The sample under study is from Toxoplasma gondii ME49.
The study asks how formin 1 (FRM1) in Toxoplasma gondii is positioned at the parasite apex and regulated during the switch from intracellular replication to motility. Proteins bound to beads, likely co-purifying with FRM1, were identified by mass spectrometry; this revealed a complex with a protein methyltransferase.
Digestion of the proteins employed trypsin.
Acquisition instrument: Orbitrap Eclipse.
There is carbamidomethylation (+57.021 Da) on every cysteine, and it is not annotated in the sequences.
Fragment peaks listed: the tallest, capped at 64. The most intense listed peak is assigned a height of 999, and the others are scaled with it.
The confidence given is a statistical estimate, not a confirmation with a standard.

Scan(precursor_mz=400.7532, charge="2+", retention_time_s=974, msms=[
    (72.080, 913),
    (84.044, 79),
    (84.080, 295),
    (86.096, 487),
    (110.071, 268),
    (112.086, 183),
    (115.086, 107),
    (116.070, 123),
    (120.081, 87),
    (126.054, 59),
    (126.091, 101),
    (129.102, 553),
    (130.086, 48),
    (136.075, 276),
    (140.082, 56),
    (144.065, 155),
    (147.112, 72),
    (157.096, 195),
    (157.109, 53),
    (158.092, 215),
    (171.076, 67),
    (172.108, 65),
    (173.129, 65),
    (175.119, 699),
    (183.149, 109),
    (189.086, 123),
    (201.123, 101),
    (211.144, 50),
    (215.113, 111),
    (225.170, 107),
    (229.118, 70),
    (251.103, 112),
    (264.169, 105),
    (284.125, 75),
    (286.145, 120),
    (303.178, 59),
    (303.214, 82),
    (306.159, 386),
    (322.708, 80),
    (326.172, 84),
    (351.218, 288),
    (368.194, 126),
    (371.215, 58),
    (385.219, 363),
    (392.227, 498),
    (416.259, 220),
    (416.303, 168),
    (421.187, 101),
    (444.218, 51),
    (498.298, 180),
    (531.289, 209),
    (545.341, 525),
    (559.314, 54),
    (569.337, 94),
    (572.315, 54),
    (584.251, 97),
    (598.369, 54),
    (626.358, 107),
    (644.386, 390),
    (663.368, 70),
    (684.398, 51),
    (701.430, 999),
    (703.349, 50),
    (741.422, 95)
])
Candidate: VGVELKR, almost certain, 99%
Modified residues: none; Formula: C35H65N11O10; Precursor mass error: +0.3 ppm; Share of listed intensity explained: 53%; Cleavages seen: 6 of 6; Source protein: Transcription elongation factor SPT6 (SPT6, S8ESH5); Location: 2388-2394; Organism: Toxoplasma gondii
Fragment assignments: imm(V) = 72.080, imm(E-18) = 84.044, imm(K-17) = 84.080, imm(L/I) = 86.096, imm(R-17) = 112.086, a2 = 129.102, b2 = 157.096, y1-18 = 157.109, y1-17 = 158.092, y1 = 175.119, int VE-28 = 201.123, int VE = 229.118, y4-18^2+ = 264.169, y2 = 303.214, y5^2+ = 322.708, y6^2+ = 351.218, y3 = 416.303, b5 = 498.298, y4 = 545.341, y6-17 = 684.398, y6 = 701.430